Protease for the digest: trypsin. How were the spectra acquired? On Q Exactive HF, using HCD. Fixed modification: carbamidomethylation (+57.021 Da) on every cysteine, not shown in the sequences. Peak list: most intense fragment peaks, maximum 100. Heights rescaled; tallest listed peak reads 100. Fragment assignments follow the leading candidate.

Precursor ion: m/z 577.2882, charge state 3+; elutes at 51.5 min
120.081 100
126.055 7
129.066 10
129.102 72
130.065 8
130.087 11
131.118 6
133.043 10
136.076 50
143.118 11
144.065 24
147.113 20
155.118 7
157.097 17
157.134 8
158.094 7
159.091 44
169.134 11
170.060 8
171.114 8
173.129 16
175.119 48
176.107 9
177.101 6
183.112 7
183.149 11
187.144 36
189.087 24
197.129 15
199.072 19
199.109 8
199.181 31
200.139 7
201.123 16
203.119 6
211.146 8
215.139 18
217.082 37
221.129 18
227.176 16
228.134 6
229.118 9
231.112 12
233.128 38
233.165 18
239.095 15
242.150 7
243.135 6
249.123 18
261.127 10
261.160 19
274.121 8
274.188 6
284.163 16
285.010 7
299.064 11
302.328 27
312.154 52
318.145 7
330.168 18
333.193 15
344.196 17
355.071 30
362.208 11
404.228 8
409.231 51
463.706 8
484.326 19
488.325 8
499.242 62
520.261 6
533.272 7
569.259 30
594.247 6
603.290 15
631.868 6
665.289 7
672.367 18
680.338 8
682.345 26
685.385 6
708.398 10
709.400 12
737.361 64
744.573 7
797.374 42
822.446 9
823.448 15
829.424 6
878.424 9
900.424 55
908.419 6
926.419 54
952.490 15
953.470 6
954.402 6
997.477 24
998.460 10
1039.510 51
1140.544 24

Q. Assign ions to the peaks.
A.
* 175.12 = y1
* 409.23 = y3
* 569.26 = y4
* 682.35 = y5
* 797.37 = y6
* 926.42 = y7
* 463.71 = y7^2
* 1039.51 = y8
* 520.26 = y8^2
* 1140.54 = y9
* 217.08 = b2
* 330.17 = b3
* 158.09 = y1-17
* 908.42 = y7-18
* 199.07 = b2-18
* 312.15 = b3-18
* 189.09 = a2
* 344.20 = int. LFT-18
* 362.21 = int. LFT
* 120.08 = imm F
* 133.04 = imm C(cam)

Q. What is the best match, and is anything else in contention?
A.
1) DTILFTLEDLCPHR: 99%